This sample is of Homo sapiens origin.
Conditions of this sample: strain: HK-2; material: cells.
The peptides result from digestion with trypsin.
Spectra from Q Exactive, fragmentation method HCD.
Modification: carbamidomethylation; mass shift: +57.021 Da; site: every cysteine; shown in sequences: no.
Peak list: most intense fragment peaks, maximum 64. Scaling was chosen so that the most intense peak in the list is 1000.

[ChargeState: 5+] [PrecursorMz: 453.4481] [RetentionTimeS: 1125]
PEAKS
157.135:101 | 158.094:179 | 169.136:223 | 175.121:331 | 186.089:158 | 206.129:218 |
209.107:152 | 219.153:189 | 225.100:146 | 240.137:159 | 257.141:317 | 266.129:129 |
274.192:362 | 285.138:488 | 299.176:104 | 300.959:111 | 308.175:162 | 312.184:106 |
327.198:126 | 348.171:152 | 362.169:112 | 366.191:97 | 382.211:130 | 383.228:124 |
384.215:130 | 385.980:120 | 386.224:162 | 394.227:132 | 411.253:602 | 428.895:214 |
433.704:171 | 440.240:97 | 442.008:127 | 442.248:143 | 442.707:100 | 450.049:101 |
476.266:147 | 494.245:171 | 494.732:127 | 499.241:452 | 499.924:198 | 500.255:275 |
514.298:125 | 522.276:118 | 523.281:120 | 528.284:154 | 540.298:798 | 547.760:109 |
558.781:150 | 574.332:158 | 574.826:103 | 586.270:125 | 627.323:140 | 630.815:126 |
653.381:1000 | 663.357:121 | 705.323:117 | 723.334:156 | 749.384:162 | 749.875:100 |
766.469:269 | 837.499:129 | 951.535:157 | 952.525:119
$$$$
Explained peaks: y1-NH3 (158.09), y1 (175.12), int NA (186.09), y3++ (206.13), int SH (225.10), a2 (257.14), int HQ (266.13), y2 (274.19), b2 (285.14), int NAI (299.18), y5++ (327.20), b6++ (362.17), b3-H2O (366.19), int PVNA (382.21), y10+++ (383.23), b3 (384.22), y3-NH3 (394.23), y3 (411.25), prec-NH3^5 (450.05), b8++ (494.73), b4 (499.24), b13+++ (499.92), b13+++ M+1 (500.26), y13+++ (514.30), y4-H2O (522.28), y4 (540.30), b9++ (558.78), y10++ (574.33), b5 (586.27), y5 (653.38), b6-H2O (705.32), b6 (723.33), b13++ (749.38), y6 (766.47), y7 (837.50), y8 (951.54)
Proposed peptides:
1) HFVDSHHQKPVNAIIEHVR - high
Molecular formula: C101H155N33O27
Matched intensity: 69%
Source protein: Staphylococcal nuclease domain-containing protein 1 (SND1, Q7KZF4)
Taxon: Homo sapiens
Observed mass: 2262.204 Da